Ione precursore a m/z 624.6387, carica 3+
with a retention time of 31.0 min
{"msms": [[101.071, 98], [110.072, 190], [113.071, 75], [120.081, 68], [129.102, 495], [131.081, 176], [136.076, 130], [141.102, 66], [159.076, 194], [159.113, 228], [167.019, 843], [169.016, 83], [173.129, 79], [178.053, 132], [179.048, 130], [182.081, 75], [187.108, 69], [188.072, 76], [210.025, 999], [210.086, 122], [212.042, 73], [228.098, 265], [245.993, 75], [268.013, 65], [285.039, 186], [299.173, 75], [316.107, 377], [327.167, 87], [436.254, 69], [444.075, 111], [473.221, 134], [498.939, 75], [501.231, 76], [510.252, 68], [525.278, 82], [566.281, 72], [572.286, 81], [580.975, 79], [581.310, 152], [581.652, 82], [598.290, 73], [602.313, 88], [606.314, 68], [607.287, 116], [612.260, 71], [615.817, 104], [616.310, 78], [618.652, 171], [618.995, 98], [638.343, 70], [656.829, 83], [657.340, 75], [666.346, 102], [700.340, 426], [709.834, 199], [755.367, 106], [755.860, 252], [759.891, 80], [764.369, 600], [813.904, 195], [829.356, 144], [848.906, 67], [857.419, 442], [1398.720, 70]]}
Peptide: GTSVQSVREVAEQGKHC[Carbamidomethyl]
Confidence in the match: 0.99
Formula: C75H126N26O28S
Monoisotopic mass: 1870.8956 Da
Share of listed intensity explained: 39%
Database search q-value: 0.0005
Source protein: Disks large homolog 4 (DLG4, P78352)
Location: 610-626
Protein's organism: Homo sapiens
Specificity: one end was not made by the enzyme
Peak assignments:
101.071  immonium Q
110.072  immonium H
131.081  a2+
159.076  b2+
179.048  y1+
228.098  b3-H2O+
316.107  y2+
327.167  b4-H2O+
598.290  y10-H2O++
607.287  y10++
612.260  y5-NH3+
656.829  y11++
700.340  y12++
755.367  y13-H2O++
755.860  y13-NH3++
764.369  y13++
813.904  y14++
829.356  y7+
848.906  y15-NH3++
857.419  y15++

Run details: Derived from Homo sapiens. Protein digestion was performed with chymotrypsin. The mass spectrometer used was Q Exactive Plus, with HCD as the fragmentation method.